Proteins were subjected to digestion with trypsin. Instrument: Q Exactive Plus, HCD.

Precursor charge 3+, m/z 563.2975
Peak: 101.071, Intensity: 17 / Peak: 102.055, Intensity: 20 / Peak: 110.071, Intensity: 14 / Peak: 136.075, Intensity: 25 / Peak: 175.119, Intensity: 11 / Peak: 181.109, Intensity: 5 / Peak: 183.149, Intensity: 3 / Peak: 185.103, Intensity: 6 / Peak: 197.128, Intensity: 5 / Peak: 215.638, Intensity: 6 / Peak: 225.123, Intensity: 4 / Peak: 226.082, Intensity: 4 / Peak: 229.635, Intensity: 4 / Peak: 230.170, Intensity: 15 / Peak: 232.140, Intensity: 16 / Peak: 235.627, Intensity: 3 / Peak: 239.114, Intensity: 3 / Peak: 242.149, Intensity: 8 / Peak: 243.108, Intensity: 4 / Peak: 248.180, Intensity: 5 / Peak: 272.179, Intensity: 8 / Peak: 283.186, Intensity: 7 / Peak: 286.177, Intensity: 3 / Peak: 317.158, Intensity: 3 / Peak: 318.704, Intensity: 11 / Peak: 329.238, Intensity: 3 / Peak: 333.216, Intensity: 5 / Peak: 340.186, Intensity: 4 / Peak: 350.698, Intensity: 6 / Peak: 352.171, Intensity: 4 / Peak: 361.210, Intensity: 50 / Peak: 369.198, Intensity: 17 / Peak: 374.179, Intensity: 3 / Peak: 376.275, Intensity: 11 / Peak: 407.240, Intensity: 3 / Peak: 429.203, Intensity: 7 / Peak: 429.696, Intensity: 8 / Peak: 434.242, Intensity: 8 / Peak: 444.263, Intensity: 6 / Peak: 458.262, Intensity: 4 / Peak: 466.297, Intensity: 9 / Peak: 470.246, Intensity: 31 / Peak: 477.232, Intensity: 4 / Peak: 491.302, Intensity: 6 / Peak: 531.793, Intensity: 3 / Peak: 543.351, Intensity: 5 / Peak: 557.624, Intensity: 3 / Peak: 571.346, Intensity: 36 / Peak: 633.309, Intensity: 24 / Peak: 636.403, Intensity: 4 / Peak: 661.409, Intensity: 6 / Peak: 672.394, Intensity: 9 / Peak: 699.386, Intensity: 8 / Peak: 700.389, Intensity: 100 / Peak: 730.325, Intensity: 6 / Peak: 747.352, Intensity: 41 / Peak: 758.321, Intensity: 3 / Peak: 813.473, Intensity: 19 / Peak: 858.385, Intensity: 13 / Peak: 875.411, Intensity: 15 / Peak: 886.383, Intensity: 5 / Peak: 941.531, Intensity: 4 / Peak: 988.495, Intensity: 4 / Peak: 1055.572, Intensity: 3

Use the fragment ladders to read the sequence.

The 3+ precursor at m/z 563.2975 corresponds to a neutral mass of 1686.871 Da.

y ions read from the C-terminal end; the starting point is water plus a proton (19.018):
y1 175.119: +156.101 = R
y2 232.140: +57.021 = G
y3 369.198: +137.058 = H
y4 470.246: +101.048 = T
y5 633.309: +163.063 = Y
y6 747.352: +114.043 = N
y7 875.411: +128.059 = Q
y8 988.495: +113.084 = L/I
Step from the final y ion to the whole peptide (MH+): 699.38 = a gap, left open

Series: b; read from: N-terminus; start: a proton (1.007):
b1 361.210: +360.203 = M with the terminal +229.16
b2 458.262: +97.052 = P
b3 571.346: +113.084 = L/I
b4 700.389: +129.043 = E
b5 813.473: +113.084 = L/I
b6 941.531: +128.058 = Q
b7 1055.572: +114.041 = N

[TMT6plex]-MPLELQNYTHGR is the matched peptide, and its calculated mass is 1686.871 Da. Caveat: nothing in these steps tells L from I.

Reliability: confident, 99%
What each peak is:
175.119 → y1
232.140 → y2
369.198 → y3
185.103 → y3++
470.246 → y4
235.627 → y4++
633.309 → y5
317.158 → y5++
747.352 → y6
374.179 → y6++
875.411 → y7
988.495 → y8
361.210 → b1
458.262 → b2
571.346 → b3
700.389 → b4
813.473 → b5
941.531 → b6
1055.572 → b7
352.171 → y3-NH3
730.325 → y6-NH3
858.385 → y7-NH3
429.203 → y7-H2O++
429.696 → y7-NH3++
333.216 → a1
543.351 → a3
672.394 → a4
557.624 → prec-NH3+++
239.114 → internal-TH
242.149 → internal-LQ
243.108 → internal-QN
340.186 → internal-PLE
101.071 → immonium Q
102.055 → immonium E
110.071 → immonium H
136.075 → immonium Y
230.170 → tag ion